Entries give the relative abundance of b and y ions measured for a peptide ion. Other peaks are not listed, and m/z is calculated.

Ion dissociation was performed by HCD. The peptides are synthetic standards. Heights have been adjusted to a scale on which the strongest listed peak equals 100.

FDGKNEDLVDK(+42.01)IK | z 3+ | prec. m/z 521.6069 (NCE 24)
#1 147.11(7) <y1>
#2 260.20(3) <y2>
#3 263.10(21) <b2>
#4 322.70(12) <y5++>
#5 379.24(3) <y6++>
#6 403.67(26) <b7++>
#7 430.30(13) <y3>
#8 460.21(16) <b8++>
#9 545.33(91) <y4>
#10 644.40(76) <y5>
#11 650.86(98) <y11++>
#12 708.37(100) <y12++>
#13 757.48(17) <y6>
#14 806.33(44) <b7>
#15 872.51(3) <y7>
#16 919.42(45) <b8>
#17 1115.59(4) <y9>

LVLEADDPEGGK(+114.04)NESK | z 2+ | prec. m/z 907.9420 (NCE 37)
#1 147.11(5) <y1>
#2 213.16(96) <b2>
#3 234.14(13) <y2>
#4 326.24(12) <b3>
#5 363.19(5) <y3>
#6 455.29(6) <b4>
#7 477.23(17) <y4>
#8 530.26(12) <y9++>
#9 719.37(16) <y5>
#10 776.39(16) <y6>
#11 833.41(41) <y7>
#12 962.45(11) <y8>
#13 1059.51(100) <y9>
#14 1174.53(12) <y10>
#15 1289.56(6) <y11>
#16 1360.60(9) <y12>
#17 1489.64(5) <y13>
#18 1602.72(3) <y14>

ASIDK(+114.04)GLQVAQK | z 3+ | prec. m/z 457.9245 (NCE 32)
#1 147.11(39) <y1>
#2 159.08(42) <b2>
#3 223.14(2) <y4++>
#4 272.16(1) <b3>
#5 275.17(33) <y2>
#6 287.17(2) <y5++>
#7 343.71(1) <y6++>
#8 346.21(100) <y3>
#9 387.19(8) <b4>
#10 400.22(2) <b7++>
#11 445.28(88) <y4>
#12 493.29(23) <y8++>
#13 513.78(6) <b9++>
#14 550.81(21) <y9++>
#15 573.34(60) <y5>
#16 607.35(7) <y10++>
#17 629.33(6) <b5>
#18 650.86(3) <y11++>
#19 686.35(8) <b6>
#20 686.42(10) <y6>
#21 743.44(88) <y7>
#22 799.43(8) <b7>
#23 927.49(3) <b8>
#24 985.58(8) <y8>
#25 1026.56(1) <b9>
#26 1100.61(15) <y9>

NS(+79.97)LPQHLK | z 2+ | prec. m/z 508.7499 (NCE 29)
#1 147.11(11) <y1>
#2 260.20(5) <y2>
#3 282.05(5) <b2>
#4 311.69(8) <y5++>
#5 368.23(2) <y6++>
#6 397.26(9) <y3>
#7 525.31(3) <y4>
#8 622.37(100) <y5>
#9 735.45(6) <y6>

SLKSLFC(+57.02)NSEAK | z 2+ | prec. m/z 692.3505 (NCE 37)
#1 147.11(38) <y1>
#2 201.12(31) <b2>
#3 218.15(53) <y2>
#4 329.22(14) <b3>
#5 347.19(12) <y3>
#6 416.25(29) <b4>
#7 434.22(34) <y4>
#8 529.33(11) <b5>
#9 548.27(32) <y5>
#10 583.78(7) <b10++>
#11 592.29(20) <y10++>
#12 676.40(6) <b6>
#13 708.30(52) <y6>
#14 836.43(3) <b7>
#15 855.37(87) <y7>
#16 950.48(4) <b8>
#17 968.45(41) <y8>
#18 1055.48(100) <y9>
#19 1166.55(8) <b10>
#20 1183.58(19) <y10>

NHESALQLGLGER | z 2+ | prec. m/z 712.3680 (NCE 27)
#1 175.12(9) <y1>
#2 252.11(86) <b2>
#3 361.18(9) <y3>
#4 381.15(36) <b3>
#5 468.18(9) <b4>
#6 531.29(23) <y5>
#7 539.22(9) <b5>
#8 644.37(18) <y6>
#9 652.30(14) <b6>
#10 655.35(45) <y12++>
#11 772.43(27) <y7>
#12 780.36(9) <b7>
#13 885.52(27) <y8>
#14 893.45(9) <b8>
#15 956.55(23) <y9>
#16 1043.58(82) <y10>
#17 1172.63(100) <y11>

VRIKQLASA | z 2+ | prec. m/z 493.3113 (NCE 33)
#1 177.09(100) <y2>
#2 248.12(17) <y3>
#3 256.18(28) <b2>
#4 313.21(17) <b5++>
#5 369.26(17) <b3>
#6 369.75(45) <b6++>
#7 405.27(59) <b7++>
#8 448.79(38) <b8++>
#9 497.36(45) <b4>
#10 625.41(52) <b5>
#11 738.50(41) <b6>
#12 809.54(52) <b7>

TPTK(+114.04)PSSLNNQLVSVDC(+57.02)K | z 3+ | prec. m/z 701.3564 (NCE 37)
#1 147.11(12) <y1>
#2 199.11(18) <b2>
#3 300.16(5) <b3>
#4 307.14(100) <y2>
#5 422.17(45) <y3>
#6 521.24(19) <y4>
#7 542.29(22) <b4>
#8 577.79(4) <b10++>
#9 608.27(66) <y5>
#10 641.82(3) <b11++>
#11 707.34(59) <y6>
#12 726.38(4) <b6>
#13 813.41(7) <b7>
#14 820.42(25) <y7>
#15 926.49(7) <b8>
#16 1040.54(8) <b9>
#17 1062.52(4) <y9>

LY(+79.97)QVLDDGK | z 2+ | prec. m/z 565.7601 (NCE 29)
#1 147.11(20) <y1>
#2 204.13(85) <y2>
#3 319.16(45) <y3>
#4 357.12(100) <b2>
#5 434.19(60) <y4>
#6 485.18(87) <b3>
#7 547.27(90) <y5>
#8 584.25(43) <b4>
#9 646.34(64) <y6>
#10 697.33(8) <b5>
#11 774.40(68) <y7>
#12 812.36(3) <b6>
#13 927.39(2) <b7>
#14 1017.43(76) <y8>

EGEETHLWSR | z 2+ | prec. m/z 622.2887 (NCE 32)
#1 175.12(21) <y1>
#2 187.07(18) <b2>
#3 262.15(42) <y2>
#4 316.11(17) <b3>
#5 342.14(3) <b6++>
#6 349.69(32) <y5++>
#7 400.21(24) <y6++>
#8 445.16(3) <b4>
#9 448.23(100) <y3>
#10 464.74(12) <y7++>
#11 529.26(13) <y8++>
#12 546.20(2) <b5>
#13 557.77(40) <y9++>
#14 561.31(95) <y4>
#15 683.26(12) <b6>
#16 698.37(82) <y5>
#17 796.35(11) <b7>
#18 799.42(56) <y6>
#19 928.46(30) <y7>
#20 982.43(3) <b8>
#21 1057.51(7) <y8>
#22 1069.46(1) <b9>
#23 1114.53(6) <y9>

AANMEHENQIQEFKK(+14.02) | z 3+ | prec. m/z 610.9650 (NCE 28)
#1 143.08(19) <b2>
#2 161.13(9) <y1>
#3 257.12(10) <b3>
#4 289.22(2) <y2>
#5 403.74(1) <y6++>
#6 436.29(7) <y3>
#7 513.21(13) <b9++>
#8 565.33(14) <y4>
#9 589.31(5) <y9++>
#10 657.84(33) <y10++>
#11 693.39(49) <y5>
#12 722.36(23) <y11++>
#13 783.31(4) <b7>
#14 787.89(34) <y12++>
#15 806.48(18) <y6>
#16 844.91(100) <y13++>
#17 880.43(22) <y14++>
#18 897.35(6) <b8>
#19 934.54(2) <y7>
#20 1025.41(18) <b9>
#21 1048.58(7) <y8>
#22 1138.49(5) <b10>
#23 1177.62(6) <y9>
#24 1314.68(3) <y10>

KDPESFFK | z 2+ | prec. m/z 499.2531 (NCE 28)
#1 147.11(9) <y1>
#2 244.13(21) <b2>
#3 294.18(7) <y2>
#4 377.69(12) <y6++>
#5 441.25(3) <y3>
#6 470.22(2) <b4>
#7 528.28(9) <y4>
#8 657.32(3) <y5>
#9 704.33(5) <b6>
#10 754.38(100) <y6>
#11 851.39(7) <b7>
#12 869.40(33) <y7>